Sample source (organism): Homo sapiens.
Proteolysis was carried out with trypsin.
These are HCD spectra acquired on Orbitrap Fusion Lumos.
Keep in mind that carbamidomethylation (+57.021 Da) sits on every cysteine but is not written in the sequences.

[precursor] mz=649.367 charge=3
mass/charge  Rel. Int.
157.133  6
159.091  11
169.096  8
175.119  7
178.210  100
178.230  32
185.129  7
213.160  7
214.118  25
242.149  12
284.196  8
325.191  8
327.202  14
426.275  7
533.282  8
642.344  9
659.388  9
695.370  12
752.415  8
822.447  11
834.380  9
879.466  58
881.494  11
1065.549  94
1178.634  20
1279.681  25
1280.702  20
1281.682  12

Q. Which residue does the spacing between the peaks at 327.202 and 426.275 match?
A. Gap 99.073: valine (V), residue mass 99.068.

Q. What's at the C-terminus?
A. Arginine [R].

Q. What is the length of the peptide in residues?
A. Peptide length = 16 residues.

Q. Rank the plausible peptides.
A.
1. AAALVLQTIWGYK[+114.0429]ELR - 0.99

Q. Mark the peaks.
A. 175.119 y1 | 659.388 y4 | 822.447 y5 | 879.466 y6 | 1065.549 y7 | 533.282 y7++ | 1178.634 y8 | 1279.681 y9 | 214.118 b3 | 327.202 b4 | 426.275 b5 | 695.370 y10-H2O++ | 752.415 y11-NH3++ | 157.133 int. AL-CO | 185.129 int. AL | 213.160 int. LV | 242.149 int. LQ | 284.196 int. ALV | 159.091 immonium W